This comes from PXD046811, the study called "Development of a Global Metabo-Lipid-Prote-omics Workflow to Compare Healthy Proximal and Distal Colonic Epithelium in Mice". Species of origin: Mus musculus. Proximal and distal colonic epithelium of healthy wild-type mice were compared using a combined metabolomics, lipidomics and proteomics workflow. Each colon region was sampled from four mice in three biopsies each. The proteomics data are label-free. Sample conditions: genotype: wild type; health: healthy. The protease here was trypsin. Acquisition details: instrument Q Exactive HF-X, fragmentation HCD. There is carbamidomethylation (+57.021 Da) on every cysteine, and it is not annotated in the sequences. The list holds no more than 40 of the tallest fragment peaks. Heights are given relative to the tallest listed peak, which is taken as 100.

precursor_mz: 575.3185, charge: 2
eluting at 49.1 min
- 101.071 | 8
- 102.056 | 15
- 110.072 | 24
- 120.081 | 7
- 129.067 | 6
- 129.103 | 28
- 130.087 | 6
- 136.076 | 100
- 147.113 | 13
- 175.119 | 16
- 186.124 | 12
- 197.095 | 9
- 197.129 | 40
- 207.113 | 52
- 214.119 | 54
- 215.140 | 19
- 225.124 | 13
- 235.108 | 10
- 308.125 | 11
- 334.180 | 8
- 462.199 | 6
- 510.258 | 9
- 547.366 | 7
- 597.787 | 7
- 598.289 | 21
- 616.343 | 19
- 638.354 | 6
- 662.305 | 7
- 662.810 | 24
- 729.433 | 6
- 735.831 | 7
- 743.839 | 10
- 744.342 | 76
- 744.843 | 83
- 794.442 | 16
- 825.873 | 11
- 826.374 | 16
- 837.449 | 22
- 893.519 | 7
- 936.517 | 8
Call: VNVGVK[Carbamyl]YAEK
Match confidence: 0.30
Next best: another sequence or form (0.70)
Precursor neutral mass: 1148.622 Da
Explained peaks:
- 101.071 | 8 <?>
- 102.056 | 15 <immonium E>
- 110.072 | 24 <?>
- 120.081 | 7 <?>
- 129.067 | 6 <?>
- 129.103 | 28 <y1-H2O>
- 130.087 | 6 <y1-NH3>
- 136.076 | 100 <immonium Y>
- 147.113 | 13 <y1>
- 175.119 | 16 <?>
- 186.124 | 12 <a2>
- 197.095 | 9 <b2-NH3>
- 197.129 | 40 <?>
- 207.113 | 52 <?>
- 214.119 | 54 <b2>
- 215.140 | 19 <?>
- 225.124 | 13 <?>
- 235.108 | 10 <?>
- 308.125 | 11 <?>
- 334.180 | 8 <?>
- 462.199 | 6 <?>
- 510.258 | 9 <y4>
- 547.366 | 7 <?>
- 597.787 | 7 <?>
- 598.289 | 21 <?>
- 616.343 | 19 <?>
- 638.354 | 6 <?>
- 662.305 | 7 <?>
- 662.810 | 24 <?>
- 729.433 | 6 <?>
- 735.831 | 7 <?>
- 743.839 | 10 <?>
- 744.342 | 76 <?>
- 744.843 | 83 <?>
- 794.442 | 16 <?>
- 825.873 | 11 <?>
- 826.374 | 16 <?>
- 837.449 | 22 <y7>
- 893.519 | 7 <?>
- 936.517 | 8 <y8>